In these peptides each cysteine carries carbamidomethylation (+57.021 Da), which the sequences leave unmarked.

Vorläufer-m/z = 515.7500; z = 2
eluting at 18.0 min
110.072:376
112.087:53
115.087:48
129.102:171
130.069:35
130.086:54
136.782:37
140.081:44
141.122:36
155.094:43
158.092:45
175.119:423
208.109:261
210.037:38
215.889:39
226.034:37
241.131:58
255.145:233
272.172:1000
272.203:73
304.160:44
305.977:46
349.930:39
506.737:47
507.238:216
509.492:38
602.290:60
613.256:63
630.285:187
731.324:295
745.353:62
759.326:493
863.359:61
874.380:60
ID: RESQEEPR
Confidence: 99%
Formula: C40H67N15O17
Theoretical neutral mass: 1029.4839 Da
Share of listed intensity explained: 59%
Bond coverage: 4 of 7
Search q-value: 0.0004
Protein match: Epidermal growth factor receptor kinase substrate 8-like protein 2 (EPS8L2, Q9H6S3)
Residues: 238-245
Species: Homo sapiens
Observed mass: 1029.485 Da
Fragment ions: {"y1": 175.119, "y2": 272.172, "y6": 745.353, "b5": 630.285, "b6": 759.326, "y1-NH3": 158.092, "y2-NH3": 255.145, "b5-NH3": 613.256, "a5": 602.290, "prec-NH3++": 507.238, "imm. R-NH3": 112.087}

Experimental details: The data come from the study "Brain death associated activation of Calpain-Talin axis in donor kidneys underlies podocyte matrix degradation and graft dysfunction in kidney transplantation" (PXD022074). In terms of species, the sample is from Homo sapiens. Sample conditions: run type: fraction series; material: kidney cortex biopsy, pooled; fraction: gel slice 09. Protein cleavage by trypsin. Instrument of acquisition: Q Exactive HF.